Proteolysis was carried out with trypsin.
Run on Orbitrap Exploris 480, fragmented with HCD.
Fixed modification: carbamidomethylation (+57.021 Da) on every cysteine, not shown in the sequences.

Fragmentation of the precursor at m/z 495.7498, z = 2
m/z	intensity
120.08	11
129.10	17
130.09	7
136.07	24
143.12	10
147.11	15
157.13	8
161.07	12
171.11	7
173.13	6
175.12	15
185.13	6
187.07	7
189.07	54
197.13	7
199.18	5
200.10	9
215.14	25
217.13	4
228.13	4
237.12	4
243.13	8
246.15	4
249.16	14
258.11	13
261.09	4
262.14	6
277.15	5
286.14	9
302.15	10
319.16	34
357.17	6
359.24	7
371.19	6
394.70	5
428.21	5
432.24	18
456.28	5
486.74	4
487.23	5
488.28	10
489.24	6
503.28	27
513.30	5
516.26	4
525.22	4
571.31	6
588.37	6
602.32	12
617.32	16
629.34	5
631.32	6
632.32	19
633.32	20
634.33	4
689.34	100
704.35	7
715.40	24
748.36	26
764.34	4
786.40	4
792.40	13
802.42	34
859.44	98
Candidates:
1. MGLGEAIGDK: 99%
Chemical formula: C41H71N11O15S
Calculated mass: 989.4852 Da
Error: -0.1 ppm
Matched intensity: 61%
Bonds covered: 9 of 9
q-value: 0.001
Cleavage: one end was not made by the enzyme
Fragment ions:
120.08	11	?
129.10	17	y1-H2O
130.09	7	y1-NH3
136.07	24	?
143.12	10	internal-GL-CO
147.11	15	y1
157.13	8	internal-AI-CO
161.07	12	a2
171.11	7	internal-GL
173.13	6	?
175.12	15	?
185.13	6	internal-AI
187.07	7	internal-GE
189.07	54	b2
197.13	7	?
199.18	5	?
200.10	9	?
215.14	25	?
217.13	4	?
228.13	4	internal-GLG
237.12	4	?
243.13	8	?
246.15	4	?
249.16	14	?
258.11	13	internal-GEA
261.09	4	?
262.14	6	y2
277.15	5	?
286.14	9	internal-IGD
302.15	10	b3
319.16	34	y3
357.17	6	internal-GLGE
359.24	7	?
371.19	6	internal-LGEA
394.70	5	?
428.21	5	?
432.24	18	y4
456.28	5	?
486.74	4	parent-H2O(2+)
487.23	5	parent-NH3(2+)
488.28	10	?
489.24	6	?
503.28	27	y5
513.30	5	?
516.26	4	?
525.22	4	?
571.31	6	?
588.37	6	?
602.32	12	?
617.32	16	?
629.34	5	?
631.32	6	?
632.32	19	y6
633.32	20	?
634.33	4	?
689.34	100	y7
704.35	7	?
715.40	24	?
748.36	26	?
764.34	4	?
786.40	4	?
792.40	13	?
802.42	34	y8
859.44	98	y9